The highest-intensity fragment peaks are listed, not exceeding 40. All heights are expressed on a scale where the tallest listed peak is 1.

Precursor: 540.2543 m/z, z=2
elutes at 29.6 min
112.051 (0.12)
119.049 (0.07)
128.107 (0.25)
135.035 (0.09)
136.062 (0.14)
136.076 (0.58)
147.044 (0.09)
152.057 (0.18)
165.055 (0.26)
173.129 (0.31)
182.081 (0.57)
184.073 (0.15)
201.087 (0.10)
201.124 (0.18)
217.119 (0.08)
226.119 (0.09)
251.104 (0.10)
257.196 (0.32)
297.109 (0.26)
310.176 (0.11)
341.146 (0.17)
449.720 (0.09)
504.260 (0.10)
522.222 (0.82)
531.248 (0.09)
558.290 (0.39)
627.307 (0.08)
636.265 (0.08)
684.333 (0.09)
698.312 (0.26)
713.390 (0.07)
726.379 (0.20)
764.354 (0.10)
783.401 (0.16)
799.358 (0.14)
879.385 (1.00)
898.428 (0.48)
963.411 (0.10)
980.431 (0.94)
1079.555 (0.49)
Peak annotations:
y8	879.385
y9	980.431
y5	522.222
immonium Y	136.076
y1	182.081
b9	898.428
b5	558.290
a2	173.129
y2	297.109
b7	726.379
b2	201.124
int. PAGD	341.146
b8	783.401
y7	764.354
y9-NH3	963.411
prec-H2O++	531.248
b9++	449.720
int. PAG	226.119
y6	636.265
Match: VTDKNPAGDY 99%
Modifications: none; Calculated mass: 1078.4931 Da; Error: +0.9 ppm; Share of listed intensity explained: 67%; Backbone bonds with an ion: 8 of 9; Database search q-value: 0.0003

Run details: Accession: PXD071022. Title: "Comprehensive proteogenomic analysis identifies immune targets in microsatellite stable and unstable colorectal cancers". Biological source: Homo sapiens. The sample: material: primary tumor tissue (rectum); clinical group: rectum adenocarcinoma; extract: HLA class I peptides (W6/32 immunoprecipitation). The samples were not digested with a protease. Acquisition was done on Orbitrap Ascend.